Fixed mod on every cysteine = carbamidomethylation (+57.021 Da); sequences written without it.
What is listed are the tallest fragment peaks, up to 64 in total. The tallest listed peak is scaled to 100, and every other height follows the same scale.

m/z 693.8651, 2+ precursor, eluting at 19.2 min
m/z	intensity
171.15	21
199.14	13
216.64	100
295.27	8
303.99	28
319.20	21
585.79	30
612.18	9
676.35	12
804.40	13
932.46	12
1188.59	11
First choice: VVQQQQEEVATK - highly likely
Mods: none | Elemental formula: C58H99N17O22 | Share of listed intensity explained: 48% | Protein: Integrator complex subunit 4 (INTS4, E1BLD2) | Residues: 16-27 | Measured neutral mass: 1385.716 Da
Peak assignments: 171.15 a2, 199.14 b2, 319.20 y3, 585.79 y10-H2O++, 676.35 y6, 804.40 y7, 932.46 y8, 1188.59 y10

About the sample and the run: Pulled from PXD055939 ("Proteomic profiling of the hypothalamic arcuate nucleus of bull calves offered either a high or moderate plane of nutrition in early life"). Sample species: Bos taurus. The peptides come from proteins digested with trypsin. Fragment spectra were generated by HCD and measured on Q Exactive HF.